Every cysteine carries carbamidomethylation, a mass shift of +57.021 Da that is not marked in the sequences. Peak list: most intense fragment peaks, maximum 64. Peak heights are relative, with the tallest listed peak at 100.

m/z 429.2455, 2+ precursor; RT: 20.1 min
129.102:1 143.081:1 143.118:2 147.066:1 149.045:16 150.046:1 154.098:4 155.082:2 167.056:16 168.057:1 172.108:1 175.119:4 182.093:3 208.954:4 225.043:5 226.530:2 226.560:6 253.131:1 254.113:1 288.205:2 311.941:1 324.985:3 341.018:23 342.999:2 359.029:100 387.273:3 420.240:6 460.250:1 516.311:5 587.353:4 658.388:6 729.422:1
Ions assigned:
| m/z | ion |
|---|---|
| 658.388 | y6 |
| 420.240 | precursor-H2O^2 |
| 516.311 | y4 |
| 587.353 | y5 |
| 175.119 | y1 |
| 387.273 | y3 |
| 182.093 | b2-H2O |
| 288.205 | y2 |
| 729.422 | y7 |
| 172.108 | a2 |
| 253.131 | b3-H2O |
| 254.113 | b3-NH3 |
Assignment: QAAAEVLR
How sure: 0.99
Alternative assignments: none
PTMs: none | Formula: C36H64N12O12 | Theoretical neutral mass: 856.4767 Da | Cleavages seen: 7 of 7 | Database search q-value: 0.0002 | Order taken from the database: none

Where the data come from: In terms of species, the sample is from Fomitopsis pinicola. Enzymatic digestion was performed using trypsin. Note that the instrument was Orbitrap Exploris 480.